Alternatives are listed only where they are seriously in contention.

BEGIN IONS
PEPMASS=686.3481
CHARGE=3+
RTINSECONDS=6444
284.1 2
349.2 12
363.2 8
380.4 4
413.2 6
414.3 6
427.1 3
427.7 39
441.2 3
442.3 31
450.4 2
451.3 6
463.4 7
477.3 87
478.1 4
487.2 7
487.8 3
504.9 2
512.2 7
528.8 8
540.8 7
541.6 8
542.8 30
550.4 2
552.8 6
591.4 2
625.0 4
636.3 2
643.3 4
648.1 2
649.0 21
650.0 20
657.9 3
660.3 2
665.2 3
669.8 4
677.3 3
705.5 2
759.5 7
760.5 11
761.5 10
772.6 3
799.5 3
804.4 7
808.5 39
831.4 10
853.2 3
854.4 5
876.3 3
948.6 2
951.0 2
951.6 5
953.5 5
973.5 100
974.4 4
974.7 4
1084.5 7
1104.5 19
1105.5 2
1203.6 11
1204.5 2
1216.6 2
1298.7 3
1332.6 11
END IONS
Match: [TMTpro]-HPWEVMPDLYFYR (0.99)
PTMs: a TMTpro tag on the N-terminus; Chemical formula: C93[13C]7H138N20[15N]2O23S; Calculated monoisotopic mass: 2056.0201 Da; Precursor mass error: +1.1 ppm; Share of listed intensity explained: 68%; Backbone bonds with an ion: 8 of 12; Source protein: Small ribosomal subunit protein uS2 (Rpsa, P14206); Specificity: one end was not made by the enzyme; Residues whose order the peaks leave open: P2-W3, Y10-R13
Peaks accounted for: y7 973.5, b5++ 477.3, b4++ 427.7, y12++ 808.5, b1 442.3, b6++ 542.8, b8++ 649.0, y8 1104.5, y9 1203.6, y10 1332.6, b3++ 363.2, b6 1084.5, y7++ 487.2, a1 414.3, y8++ 552.8, b5 953.5, b4 854.4, y7 isotope 974.4, b7++ 591.4, b9++ 705.5, y9 isotope 1204.5, y8 isotope 1105.5

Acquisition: The origin of the sample is Mus musculus. Recorded for this sample: material: retina; mixed conditions: nine mouse strains at 4, 12 and 18 months, both sexes, plus pooled carrier channel. Digestion was done with trypsin. Recorded with CID fragmentation (instrument: Orbitrap Eclipse). The fragment scans are low resolution (about ±0.5 m/z).